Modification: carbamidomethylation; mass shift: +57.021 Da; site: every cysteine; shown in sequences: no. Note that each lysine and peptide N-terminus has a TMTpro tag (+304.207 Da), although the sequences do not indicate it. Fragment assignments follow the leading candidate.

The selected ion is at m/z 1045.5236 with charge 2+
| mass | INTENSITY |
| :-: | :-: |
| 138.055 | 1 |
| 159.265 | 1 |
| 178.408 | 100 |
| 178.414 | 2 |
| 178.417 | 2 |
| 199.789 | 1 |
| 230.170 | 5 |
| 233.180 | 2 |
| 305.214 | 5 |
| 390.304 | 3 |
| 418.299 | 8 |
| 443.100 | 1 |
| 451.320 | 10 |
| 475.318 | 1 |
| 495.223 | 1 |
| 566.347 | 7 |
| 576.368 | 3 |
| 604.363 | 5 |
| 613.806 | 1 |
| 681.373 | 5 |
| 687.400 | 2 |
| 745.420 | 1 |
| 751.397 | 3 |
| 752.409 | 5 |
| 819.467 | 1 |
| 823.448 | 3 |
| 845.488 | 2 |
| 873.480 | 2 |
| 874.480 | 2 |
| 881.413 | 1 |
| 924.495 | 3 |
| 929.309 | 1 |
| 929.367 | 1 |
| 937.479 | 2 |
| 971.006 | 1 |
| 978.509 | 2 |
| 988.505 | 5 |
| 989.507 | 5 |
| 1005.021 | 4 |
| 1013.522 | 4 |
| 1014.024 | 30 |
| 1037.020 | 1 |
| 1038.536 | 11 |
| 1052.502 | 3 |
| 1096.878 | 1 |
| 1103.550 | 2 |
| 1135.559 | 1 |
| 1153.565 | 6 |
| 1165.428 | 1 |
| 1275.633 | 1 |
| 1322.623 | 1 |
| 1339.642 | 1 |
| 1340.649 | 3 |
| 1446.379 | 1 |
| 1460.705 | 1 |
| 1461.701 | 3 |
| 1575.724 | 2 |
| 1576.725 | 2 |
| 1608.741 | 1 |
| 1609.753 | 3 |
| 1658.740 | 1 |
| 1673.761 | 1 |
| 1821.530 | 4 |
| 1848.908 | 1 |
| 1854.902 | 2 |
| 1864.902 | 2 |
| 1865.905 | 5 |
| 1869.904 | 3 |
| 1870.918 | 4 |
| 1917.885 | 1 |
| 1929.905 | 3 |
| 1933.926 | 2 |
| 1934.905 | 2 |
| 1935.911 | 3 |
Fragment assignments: 1038.536 -> y7, 451.320 -> y1, 418.299 -> b1, 566.347 -> y2, 1153.565 -> y8, 604.363 -> b3, 989.507 -> b6-64 iso1, 305.214 -> tag ion, 752.409 -> y4, 988.505 -> b6-64, 681.373 -> y3, 1013.522 -> precursor-64^2, 924.495 -> y6, 751.397 -> b4, 390.304 -> a1, 1052.502 -> b6, 576.368 -> a3, 823.448 -> y5, 1576.725 -> b12-64 iso1, 1575.724 -> b12-64, 687.400 -> b4-64, 874.480 -> b5-64 iso1, 937.479 -> b5, 873.480 -> b5-64, 475.318 -> b2, 1460.705 -> b11-64, 1339.642 -> y9, 1322.623 -> y9-17, 1135.559 -> y8-18, 1608.741 -> y12-64
Likeliest peptide: LGEM(+15.99)WN(+0.98)NTAADDK
Probability correct: 99%
Formula: C77[13C]14H142N18[15N]4O31S
Calculated mass: 2089.0283 Da
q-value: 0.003
Observed mass: 2089.033 Da

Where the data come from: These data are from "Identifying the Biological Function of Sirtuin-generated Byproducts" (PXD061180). Origin (species): Homo sapiens. Recorded for this sample: strain: HCT116; material: cell lysate; extract: soluble fraction after 48-58 °C heat gradient; multiplexed treatments: water control, O-acetyl-ADP-ribose, ADP-ribose, nicotinamide, NAD, AMP (1 mM each). The protease used was trypsin. Spectra were recorded on Orbitrap Fusion Lumos using HCD fragmentation.